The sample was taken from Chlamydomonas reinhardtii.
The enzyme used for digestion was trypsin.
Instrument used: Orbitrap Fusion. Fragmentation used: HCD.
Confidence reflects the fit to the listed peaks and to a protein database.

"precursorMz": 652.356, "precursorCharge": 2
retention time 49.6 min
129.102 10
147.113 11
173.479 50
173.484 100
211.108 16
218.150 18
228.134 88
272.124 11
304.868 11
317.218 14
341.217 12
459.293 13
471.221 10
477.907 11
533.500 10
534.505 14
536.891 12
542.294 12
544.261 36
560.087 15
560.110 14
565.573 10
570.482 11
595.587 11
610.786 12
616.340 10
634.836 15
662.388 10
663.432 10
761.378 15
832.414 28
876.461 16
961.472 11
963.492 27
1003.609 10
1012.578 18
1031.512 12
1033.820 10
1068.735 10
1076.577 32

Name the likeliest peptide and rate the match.
VQLSNGM[+15.9949]VAAVAK
Probability: 99%

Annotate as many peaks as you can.
y1+ 147.113; y2+ 218.150; y3+ 317.218; y5+ 459.293; y9+ 876.461; y10+ 963.492; y11+ 1076.577; b2+ 228.134; b3+ 341.217; b5+ 542.294; y1-H2O+ 129.102; y11-CH4SO+ 1012.578; b2-NH3+ 211.108